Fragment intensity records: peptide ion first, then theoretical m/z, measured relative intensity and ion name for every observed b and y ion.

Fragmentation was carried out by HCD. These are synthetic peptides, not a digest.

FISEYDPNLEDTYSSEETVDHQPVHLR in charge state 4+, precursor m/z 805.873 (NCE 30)
(1233.580, 125) (y21^2)
(1128.032, 67) (y19^2)
(1079.504, 114) (b9)
(1071.490, 395) (y18^2)
(1006.969, 508) (y17^2)
(1001.528, 120) (y8)
(966.420, 226) (b8)
(949.456, 258) (y16^2)
(898.932, 274) (y15^2)
(886.501, 162) (y7)
(822.723, 154) (y21^3)
(817.400, 1000) (y14^2)
(773.884, 262) (y13^2)
(755.325, 204) (b6)
(749.442, 93) (y6)
(730.368, 116) (y12^2)
(665.847, 75) (y11^2)
(640.298, 65) (b5)
(621.383, 297) (y5)
(477.234, 66) (b4)
(443.754, 36) (y7^2)
(425.262, 79) (y3)
(348.192, 57) (b3)
(288.203, 25) (y2)
(261.160, 187) (b2)
(175.119, 86) (y1)

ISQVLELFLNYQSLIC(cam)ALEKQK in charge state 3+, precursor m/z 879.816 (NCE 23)
(1480.783, 25) (y12)
(1262.678, 108) (y21^2)
(1219.162, 45) (y20^2)
(1189.661, 47) (y10)
(1155.132, 352) (y19^2)
(1105.598, 1000) (y18^2)
(1049.056, 756) (y17^2)
(984.535, 530) (y16^2)
(930.529, 79) (b8)
(927.993, 717) (y15^2)
(876.461, 61) (y7)
(854.459, 401) (y14^2)
(797.917, 251) (y13^2)
(783.461, 105) (b7)
(740.895, 38) (y12^2)
(670.377, 185) (b6)
(659.363, 24) (y11^2)
(541.334, 135) (b5)
(532.309, 39) (y4)
(428.250, 466) (b4)
(403.266, 29) (y3)
(329.182, 302) (b3)
(201.123, 73) (b2)
(147.113, 33) (y1)

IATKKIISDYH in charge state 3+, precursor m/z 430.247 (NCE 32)
(1003.557, 34) (y8)
(875.462, 242) (y7)
(747.367, 285) (y6)
(655.450, 125) (b6)
(634.283, 356) (y5)
(588.325, 448) (y10^2)
(552.806, 197) (y9^2)
(542.366, 188) (b5)
(521.199, 513) (y4)
(502.282, 164) (y8^2)
(485.800, 16) (b9^2)
(438.235, 74) (y7^2)
(434.167, 109) (y3)
(414.271, 18) (b4)
(384.771, 4) (b7^2)
(328.229, 18) (b6^2)
(319.140, 690) (y2)
(317.645, 13) (y5^2)
(286.176, 13) (b3)
(271.687, 4) (b5^2)
(261.103, 3) (y4^2)
(185.128, 187) (b2)
(156.077, 1000) (y1)

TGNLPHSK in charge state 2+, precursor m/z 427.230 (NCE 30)
(752.405, 318) (y7)
(707.347, 13) (b7)
(695.383, 248) (y6)
(620.315, 17) (b6)
(581.341, 187) (y5)
(483.256, 6) (b5)
(468.257, 1000) (y4)
(386.203, 49) (b4)
(376.706, 76) (y7^2)
(371.204, 224) (y3)
(348.195, 41) (y6^2)
(291.174, 11) (y5^2)
(273.119, 484) (b3)
(234.632, 3) (y4^2)
(234.145, 189) (y2)
(159.076, 352) (b2)
(147.113, 67) (y1)

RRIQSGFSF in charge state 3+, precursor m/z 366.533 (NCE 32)
(845.474, 85) (b7)
(698.406, 169) (b6)
(466.757, 140) (b8^2)
(426.294, 60) (b3)
(423.241, 307) (b7^2)
(349.706, 703) (b6^2)
(321.196, 87) (b5^2)
(253.118, 104) (y2)
(166.086, 1000) (y1)
(157.108, 23) (b2^2)

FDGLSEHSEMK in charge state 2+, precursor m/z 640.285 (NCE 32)
(1132.494, 281) (y10)
(1017.467, 540) (y9)
(1002.416, 150) (b9)
(960.445, 114) (y8)
(847.361, 1000) (y7)
(786.342, 40) (b7)
(760.329, 181) (y6)
(631.287, 558) (y5)
(566.751, 302) (y10^2)
(509.237, 477) (y9^2)
(494.228, 246) (y4)
(480.726, 68) (y8^2)
(424.184, 118) (y7^2)
(407.196, 34) (y3)
(320.124, 742) (b3)
(278.153, 393) (y2)
(263.103, 444) (b2)
(147.113, 302) (y1)

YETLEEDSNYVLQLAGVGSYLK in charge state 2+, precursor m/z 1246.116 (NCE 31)
(1984.986, 54) (y18)
(1855.944, 107) (y17)
(1726.901, 141) (y16)
(1611.874, 140) (y15)
(1524.842, 128) (y14)
(1456.648, 16) (b12)
(1410.799, 207) (y13)
(1343.564, 46) (b11)
(1247.736, 343) (y12)
(1244.495, 143) (b10)
(1148.667, 744) (y11)
(1081.432, 72) (b9)
(1035.583, 389) (y10)
(967.389, 43) (b8)
(907.525, 635) (y9)
(880.357, 91) (b7)
(794.441, 803) (y8)
(765.330, 58) (b6)
(723.404, 854) (y7)
(666.382, 218) (y6)
(636.288, 102) (b5)
(567.314, 1000) (y5)
(510.292, 155) (y4)
(507.245, 83) (b4)
(423.260, 146) (y3)
(394.161, 470) (b3)
(293.113, 526) (b2)
(260.197, 150) (y2)
(147.113, 106) (y1)

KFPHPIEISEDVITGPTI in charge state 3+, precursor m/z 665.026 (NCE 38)
(1392.716, 160) (b12)
(1293.647, 392) (b11)
(962.546, 227) (b8)
(849.462, 340) (b7)
(832.438, 166) (b15^2)
(696.862, 230) (b12^2)
(647.327, 802) (b11^2)
(525.293, 377) (b9^2)
(510.282, 593) (b4)
(488.271, 213) (y5)
(387.224, 181) (y4)
(330.202, 878) (y3)
(276.171, 194) (b2)
(233.150, 365) (y2)
(132.102, 1000) (y1)